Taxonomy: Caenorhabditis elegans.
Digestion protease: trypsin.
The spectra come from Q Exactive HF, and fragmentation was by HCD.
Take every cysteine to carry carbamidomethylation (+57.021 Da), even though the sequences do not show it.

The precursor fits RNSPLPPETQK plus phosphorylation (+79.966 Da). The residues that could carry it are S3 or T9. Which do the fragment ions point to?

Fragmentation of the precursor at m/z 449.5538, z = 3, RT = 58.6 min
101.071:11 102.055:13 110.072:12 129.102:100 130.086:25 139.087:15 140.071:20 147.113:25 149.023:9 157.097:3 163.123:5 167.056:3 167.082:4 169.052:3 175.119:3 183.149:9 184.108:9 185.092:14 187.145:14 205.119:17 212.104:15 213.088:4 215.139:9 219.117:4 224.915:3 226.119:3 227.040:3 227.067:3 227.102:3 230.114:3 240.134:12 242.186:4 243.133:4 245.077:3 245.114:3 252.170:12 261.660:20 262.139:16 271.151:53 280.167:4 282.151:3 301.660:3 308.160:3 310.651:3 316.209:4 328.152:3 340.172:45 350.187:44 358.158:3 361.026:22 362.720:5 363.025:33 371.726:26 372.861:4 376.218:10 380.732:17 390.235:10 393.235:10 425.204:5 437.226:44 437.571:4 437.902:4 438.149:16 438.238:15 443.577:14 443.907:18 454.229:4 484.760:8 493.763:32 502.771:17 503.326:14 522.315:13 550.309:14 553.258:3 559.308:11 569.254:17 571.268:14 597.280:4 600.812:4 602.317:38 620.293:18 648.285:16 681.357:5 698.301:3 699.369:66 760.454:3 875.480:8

Answer: S3 (RNS[+79.9663]PLPPETQK). What is seen for y6^2+ at 350.187, y5 at 602.317 and y6 at 699.369 fits S3 and does not fit T9.

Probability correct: 0.99
Peak labels:
y1	147.113
y3	376.218
y5	602.317
y5^2+	301.660
y6	699.369
y6^2+	350.187
b2	271.151
b3	438.149
b5	648.285
y1-H2O	129.102
y1-NH3	130.086
y6-H2O	681.357
b3-H3PO4	340.172
b4-H3PO4	437.226
b4-H3PO4^2+	219.117
b5-H3PO4	550.309
a5	620.293
int PET	328.152
int PPET	425.204
int PPETQ	553.258
imm. Q	101.071
imm. E	102.055